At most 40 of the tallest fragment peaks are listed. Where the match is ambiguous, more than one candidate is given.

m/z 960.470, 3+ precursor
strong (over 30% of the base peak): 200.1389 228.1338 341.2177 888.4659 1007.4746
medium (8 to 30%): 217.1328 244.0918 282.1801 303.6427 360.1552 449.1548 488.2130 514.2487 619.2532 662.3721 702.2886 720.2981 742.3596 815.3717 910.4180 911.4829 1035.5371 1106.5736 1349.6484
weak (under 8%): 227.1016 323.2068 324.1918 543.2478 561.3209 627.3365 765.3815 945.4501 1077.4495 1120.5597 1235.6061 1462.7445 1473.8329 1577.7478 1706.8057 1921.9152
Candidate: NLIPFDQMTIEDLNEAFPETK(cm)LDK
ID confidence: leaning
Peak labels:
561.3209  y4+
662.3721  y5+
888.4659  y7+
1035.5371  y8+
1106.5736  y9+
1235.6061  y10+
1349.6484  y11+
1462.7445  y12+
1577.7478  y13+
1706.8057  y14+
228.1338  b2+
341.2177  b3+
323.2068  b3-H2O+
324.1918  b3-NH3+
200.1389  a2+
227.1016  internal PE
244.0918  internal DQ
360.1552  internal PFD
488.2130  internal PFDQ
514.2487  internal PETK(cm)
619.2532  internal PFDQM
627.3365  internal PETK(cm)L
720.2981  internal PFDQMT
742.3596  internal PETK(cm)LD

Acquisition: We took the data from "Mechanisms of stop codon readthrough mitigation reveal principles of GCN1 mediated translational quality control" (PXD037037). Species in the dataset: Caenorhabditis elegans and Homo sapiens. Enzyme: trypsin. Mass spectrometer: Q Exactive HF. Fragmentation method: HCD.